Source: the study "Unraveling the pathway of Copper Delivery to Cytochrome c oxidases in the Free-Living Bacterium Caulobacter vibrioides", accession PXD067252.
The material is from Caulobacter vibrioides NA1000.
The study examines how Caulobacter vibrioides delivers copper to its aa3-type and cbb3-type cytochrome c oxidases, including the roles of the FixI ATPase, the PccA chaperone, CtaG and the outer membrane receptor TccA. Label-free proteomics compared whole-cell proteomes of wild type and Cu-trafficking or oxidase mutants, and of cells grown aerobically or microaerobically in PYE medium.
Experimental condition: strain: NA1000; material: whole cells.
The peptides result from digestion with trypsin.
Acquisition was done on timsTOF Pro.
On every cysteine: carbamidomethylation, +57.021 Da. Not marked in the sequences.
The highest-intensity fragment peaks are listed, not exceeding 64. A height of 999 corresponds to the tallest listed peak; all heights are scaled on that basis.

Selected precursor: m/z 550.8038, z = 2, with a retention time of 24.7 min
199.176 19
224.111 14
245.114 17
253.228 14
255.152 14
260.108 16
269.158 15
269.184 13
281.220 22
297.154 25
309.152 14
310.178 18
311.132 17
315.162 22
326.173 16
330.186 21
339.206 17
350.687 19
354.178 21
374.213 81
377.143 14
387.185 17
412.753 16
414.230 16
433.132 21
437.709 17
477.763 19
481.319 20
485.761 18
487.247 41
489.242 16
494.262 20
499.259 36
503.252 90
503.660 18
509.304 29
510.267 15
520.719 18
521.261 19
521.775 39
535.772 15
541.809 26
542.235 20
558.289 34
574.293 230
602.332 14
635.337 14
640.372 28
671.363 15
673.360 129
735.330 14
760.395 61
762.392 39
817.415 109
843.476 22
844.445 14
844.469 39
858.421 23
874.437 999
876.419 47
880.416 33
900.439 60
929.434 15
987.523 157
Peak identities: 374.213 is y4, 503.252 is y5, 574.293 is y6, 673.360 is y7, 760.395 is y8, 817.415 is y9, 874.437 is y10, 987.523 is y11, 494.262 is y11++, 509.304 is b6-H2O, 387.185 is int SVAE
Candidate: IIGGSVAEAAGR
Confidence in the match: 99%
Competing matches: none found
PTMs: none | Mass error: -5.0 ppm | Share of listed intensity explained: 63% | Stretches of unproven order: A9-R12